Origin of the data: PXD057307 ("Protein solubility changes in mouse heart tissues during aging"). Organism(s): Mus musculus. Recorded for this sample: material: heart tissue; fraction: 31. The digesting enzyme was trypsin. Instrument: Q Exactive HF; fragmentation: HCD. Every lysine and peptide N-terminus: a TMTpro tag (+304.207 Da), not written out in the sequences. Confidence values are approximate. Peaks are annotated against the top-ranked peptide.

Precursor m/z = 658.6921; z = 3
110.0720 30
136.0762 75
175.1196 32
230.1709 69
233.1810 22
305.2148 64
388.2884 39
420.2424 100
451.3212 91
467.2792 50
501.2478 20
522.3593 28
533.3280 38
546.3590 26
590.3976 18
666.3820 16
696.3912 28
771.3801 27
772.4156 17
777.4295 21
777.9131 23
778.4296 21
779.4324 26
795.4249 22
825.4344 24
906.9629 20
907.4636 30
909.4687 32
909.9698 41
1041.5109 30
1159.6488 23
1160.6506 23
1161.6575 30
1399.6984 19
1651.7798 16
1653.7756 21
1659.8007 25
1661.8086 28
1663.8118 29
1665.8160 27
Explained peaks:
136.0762 → imm(Y)
305.2148 → intact tag
420.2424 → b1
451.3212 → y1
467.2792 → y4++
533.3280 → b2
590.3976 → y2-NH3
696.3912 → b3
777.9131 → y9++
825.4344 → b4
1041.5109 → b6
Likeliest peptide: DIYETDYYRK
Probability correct: 0.99
Not ruled out: nothing close
Formula: C78[13C]14H138N16[15N]4O27
Explained intensity: 41%
Precursor neutral mass: 1973.054 Da
Order not fixed by the main ion series: T5-D6, Y7-R9